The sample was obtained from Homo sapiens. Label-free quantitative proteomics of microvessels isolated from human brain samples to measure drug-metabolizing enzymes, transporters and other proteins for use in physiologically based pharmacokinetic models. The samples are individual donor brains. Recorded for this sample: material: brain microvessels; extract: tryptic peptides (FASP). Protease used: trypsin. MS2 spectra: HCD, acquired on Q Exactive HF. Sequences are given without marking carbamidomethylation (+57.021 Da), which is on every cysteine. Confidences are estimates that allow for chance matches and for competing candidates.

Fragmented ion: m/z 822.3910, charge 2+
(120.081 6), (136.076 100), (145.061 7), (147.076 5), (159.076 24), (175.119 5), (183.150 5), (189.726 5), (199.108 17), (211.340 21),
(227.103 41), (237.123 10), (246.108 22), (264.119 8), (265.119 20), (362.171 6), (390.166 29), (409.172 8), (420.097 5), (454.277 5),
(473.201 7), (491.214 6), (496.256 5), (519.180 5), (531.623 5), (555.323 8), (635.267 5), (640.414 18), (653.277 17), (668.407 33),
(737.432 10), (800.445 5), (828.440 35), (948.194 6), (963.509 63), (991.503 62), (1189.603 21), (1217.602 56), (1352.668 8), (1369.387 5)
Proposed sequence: RSPLTICYPEYTGS 99%
Mods: only the fixed ones | Formula: C72H110N18O24S | Monoisotopic mass: 1642.7661 Da | Precursor error: +0.8 ppm | Bonds covered: 7 of 13 | From protein: Guanine nucleotide-binding protein G(i) subunit alpha-3 (GNAI3, P08754) | Taxon: Homo sapiens | Peptide ends: one end was not made by the enzyme | Stretches of unproven order: R1-L4, P9-E10, T12-S14
Assignments: 136.076 (Y immonium), 145.061 (y2-H2O), 159.076 (TG internal), 199.108 (PE-CO internal), 227.103 (PE internal), 237.123 (YT-CO internal), 246.108 (y3-H2O), 264.119 (y3), 265.119 (YT internal), 390.166 (YPE internal), 409.172 (y4-H2O), 454.277 (b4), 491.214 (PEYT internal), 496.256 (b8++), 555.323 (b5), 635.267 (y6-H2O), 640.414 (a6), 653.277 (y6), 668.407 (b6), 800.445 (a7), 828.440 (b7), 963.509 (a8), 991.503 (b8), 1189.603 (a10), 1217.602 (b10)